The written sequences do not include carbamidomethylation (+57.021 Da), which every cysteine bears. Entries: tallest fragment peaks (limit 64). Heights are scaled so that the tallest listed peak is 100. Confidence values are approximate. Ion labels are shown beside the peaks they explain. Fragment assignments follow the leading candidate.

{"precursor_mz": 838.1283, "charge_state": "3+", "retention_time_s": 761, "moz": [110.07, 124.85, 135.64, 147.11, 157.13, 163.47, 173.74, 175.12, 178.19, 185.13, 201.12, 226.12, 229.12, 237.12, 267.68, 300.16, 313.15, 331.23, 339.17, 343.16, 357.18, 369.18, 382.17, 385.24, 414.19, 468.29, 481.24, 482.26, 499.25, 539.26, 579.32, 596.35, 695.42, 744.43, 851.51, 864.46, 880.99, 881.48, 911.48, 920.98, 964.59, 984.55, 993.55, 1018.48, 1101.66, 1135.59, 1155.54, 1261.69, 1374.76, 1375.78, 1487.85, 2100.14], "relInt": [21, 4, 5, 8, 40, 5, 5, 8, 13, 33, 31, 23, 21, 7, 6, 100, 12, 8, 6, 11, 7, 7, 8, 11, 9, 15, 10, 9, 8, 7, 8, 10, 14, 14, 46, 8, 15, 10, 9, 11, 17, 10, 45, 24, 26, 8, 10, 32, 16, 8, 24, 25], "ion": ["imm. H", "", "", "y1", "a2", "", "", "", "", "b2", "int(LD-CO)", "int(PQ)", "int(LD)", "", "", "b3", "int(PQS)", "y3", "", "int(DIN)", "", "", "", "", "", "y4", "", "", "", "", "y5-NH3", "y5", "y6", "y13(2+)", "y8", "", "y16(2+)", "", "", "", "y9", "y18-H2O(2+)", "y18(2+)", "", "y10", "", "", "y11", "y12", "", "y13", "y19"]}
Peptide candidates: {"ALDINPQSSVLLCHIGVVQHALK": "99%"}
Modified residues: only the fixed ones
Monoisotopic mass: 2511.3632 Da
Precursor mass error: -0.0 ppm
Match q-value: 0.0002
Order not shown by the fragments: A1-L2, P6-Q7, S8-V10, G16-V17, A21-L22

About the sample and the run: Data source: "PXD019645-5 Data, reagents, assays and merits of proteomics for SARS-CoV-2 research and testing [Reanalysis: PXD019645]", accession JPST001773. Protease: trypsin. Analysis was carried out on Orbitrap Fusion Lumos.